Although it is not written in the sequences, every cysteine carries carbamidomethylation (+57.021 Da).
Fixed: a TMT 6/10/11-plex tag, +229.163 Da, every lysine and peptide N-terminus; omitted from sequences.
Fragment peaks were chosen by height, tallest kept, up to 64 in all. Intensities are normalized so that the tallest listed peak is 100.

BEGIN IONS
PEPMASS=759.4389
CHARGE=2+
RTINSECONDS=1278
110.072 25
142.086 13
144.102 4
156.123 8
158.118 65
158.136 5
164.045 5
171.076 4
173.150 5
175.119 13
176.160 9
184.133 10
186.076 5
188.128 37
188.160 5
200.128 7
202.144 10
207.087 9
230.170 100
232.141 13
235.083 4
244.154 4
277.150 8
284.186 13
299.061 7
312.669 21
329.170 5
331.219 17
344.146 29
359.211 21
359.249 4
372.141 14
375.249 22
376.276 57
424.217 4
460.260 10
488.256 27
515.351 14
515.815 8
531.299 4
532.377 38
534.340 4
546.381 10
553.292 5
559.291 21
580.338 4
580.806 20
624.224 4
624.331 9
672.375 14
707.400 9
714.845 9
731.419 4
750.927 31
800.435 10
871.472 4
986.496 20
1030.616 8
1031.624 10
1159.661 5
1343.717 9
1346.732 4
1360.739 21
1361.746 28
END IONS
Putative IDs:
- EEALQADRK, almost certain, 99%
Calculated monoisotopic mass: 1516.8615 Da
Precursor error: +1.1 ppm
Protein's organism: Mus musculus
Observed mass: 1516.863 Da
Order taken from the database: none
Marked peaks: 230.170 -> cleaved tag, 331.219 -> a1+, 359.211 -> b1+, 359.249 -> y1-NH3+, 376.276 -> y1+, 460.260 -> a2+, 488.256 -> b2+, 515.351 -> y2-NH3+, 515.815 -> y7++, 531.299 -> a3+, 532.377 -> y2+, 559.291 -> b3+, 580.338 -> y8++, 672.375 -> b4+, 750.927 -> precursor-NH3++, 800.435 -> b5+, 871.472 -> b6+, 986.496 -> b7+, 1030.616 -> y7+, 1031.624 -> y7+ isotope, 1159.661 -> y8+

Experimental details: In terms of species, the sample is from Mus musculus. Recorded for this sample: strain: C57BL/6 background; material: tibialis anterior muscle; health: mixed: healthy and Duchenne muscular dystrophy models; multiplexed genotypes: wild type, mdx, mdx52 (3 mice each); fraction: IEF fraction 55. Protein cleavage by trypsin. Peptides were fragmented with HCD and the spectra were recorded on Q Exactive.